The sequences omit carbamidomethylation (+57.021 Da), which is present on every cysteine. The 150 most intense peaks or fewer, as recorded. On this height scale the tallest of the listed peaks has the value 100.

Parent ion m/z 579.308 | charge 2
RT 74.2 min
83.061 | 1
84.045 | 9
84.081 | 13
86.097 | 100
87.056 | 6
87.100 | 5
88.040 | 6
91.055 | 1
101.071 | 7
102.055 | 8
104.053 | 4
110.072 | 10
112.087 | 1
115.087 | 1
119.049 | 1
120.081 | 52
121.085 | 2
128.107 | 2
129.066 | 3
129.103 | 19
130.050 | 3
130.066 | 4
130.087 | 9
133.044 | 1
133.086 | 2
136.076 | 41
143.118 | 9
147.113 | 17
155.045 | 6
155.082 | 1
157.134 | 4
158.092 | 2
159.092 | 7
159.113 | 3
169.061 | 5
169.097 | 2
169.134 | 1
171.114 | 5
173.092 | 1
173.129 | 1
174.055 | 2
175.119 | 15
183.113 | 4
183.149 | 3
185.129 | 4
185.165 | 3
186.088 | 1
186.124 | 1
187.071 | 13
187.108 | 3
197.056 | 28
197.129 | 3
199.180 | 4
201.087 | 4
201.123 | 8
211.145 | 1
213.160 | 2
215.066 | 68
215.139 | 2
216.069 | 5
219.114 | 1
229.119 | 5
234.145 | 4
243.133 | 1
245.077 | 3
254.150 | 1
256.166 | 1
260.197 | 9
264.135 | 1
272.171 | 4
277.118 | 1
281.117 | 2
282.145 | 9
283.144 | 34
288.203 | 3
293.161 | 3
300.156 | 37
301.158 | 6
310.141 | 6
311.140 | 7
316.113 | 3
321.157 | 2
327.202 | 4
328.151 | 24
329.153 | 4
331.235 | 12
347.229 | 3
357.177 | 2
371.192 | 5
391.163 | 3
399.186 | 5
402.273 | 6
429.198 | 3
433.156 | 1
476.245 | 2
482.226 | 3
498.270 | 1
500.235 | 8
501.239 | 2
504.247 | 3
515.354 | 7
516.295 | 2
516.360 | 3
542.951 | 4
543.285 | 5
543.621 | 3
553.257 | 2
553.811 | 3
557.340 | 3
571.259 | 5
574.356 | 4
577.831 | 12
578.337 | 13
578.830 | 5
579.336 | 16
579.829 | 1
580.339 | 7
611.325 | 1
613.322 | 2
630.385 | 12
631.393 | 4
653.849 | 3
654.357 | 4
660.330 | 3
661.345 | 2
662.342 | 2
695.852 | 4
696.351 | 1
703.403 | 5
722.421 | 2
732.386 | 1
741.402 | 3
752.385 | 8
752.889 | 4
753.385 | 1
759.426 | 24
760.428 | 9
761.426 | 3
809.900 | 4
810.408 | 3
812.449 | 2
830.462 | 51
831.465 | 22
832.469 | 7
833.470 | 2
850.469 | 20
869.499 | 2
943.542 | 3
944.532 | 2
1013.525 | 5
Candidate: (ac)-DGLAEDLAALK (0.70)
Peak assignments: 84.045 immonium E-H2O; 84.081 immonium K-NH3; 86.097 immonium L/I; 87.100 immonium L/I isotope; 88.040 immonium D; 102.055 immonium E; 129.103 y1-H2O; 130.050 a1; 130.087 y1-NH3; 143.118 int GL-CO; 147.113 y1; 157.134 int LA-CO; 171.114 int GL; 173.092 int AE-CO; 185.129 int LA; 187.071 a2; 197.056 b2-H2O; 201.087 int AE; 201.123 int DL-CO; 215.066 b2; 216.069 b2 isotope; 229.119 int DL; 245.077 int ED; 256.166 int LAA; 260.197 y2; 300.156 a3; 301.158 a3 isotope; 310.141 b3-H2O; 316.113 int AED; 328.151 b3; 329.153 b3 isotope; 331.235 y3; 371.192 a4; 399.186 b4; 402.273 y4; 429.198 int LAED; 515.354 y5; 516.360 y5 isotope; 630.385 y6; 631.393 y6 isotope; 759.426 y7; 760.428 y7 isotope; 761.426 y7 2nd isotope; 812.449 y8-H2O; 830.462 y8; 831.465 y8 isotope; 832.469 y8 2nd isotope; 833.470 y8 3rd isotope; 943.542 y9

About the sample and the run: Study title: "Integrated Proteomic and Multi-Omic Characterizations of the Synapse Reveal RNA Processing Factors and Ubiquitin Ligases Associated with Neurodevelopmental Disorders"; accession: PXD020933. Organisms in this study: Homo sapiens and Mus musculus. The study maps the composition of the excitatory synapse by proteomics of postsynaptic density (PSD) preparations from human iPSC-derived induced neurons and third-trimester fetal human cortex. It also maps the interactors of the neurodevelopmental disorder proteins CUL3 and DDX3X by immunoprecipitation from adult mouse cortex, with IgG as control. PSD fractionation (sucrose/Triton/deoxycholate) or antibody immunoprecipitation from cortex lysate; SDS-PAGE, gel slices trypsin-digested, peptides extracted, stage-tip desalting; nanoLC (EASY-nLC1200) on Q Exactive Plus Orbitrap. Sample conditions: strain: hiPSC-derived induced neurons; material: induced neurons; time: 3 weeks; extract: postsynaptic density fraction. Protein digestion was performed with trypsin. Fragmentation type: HCD.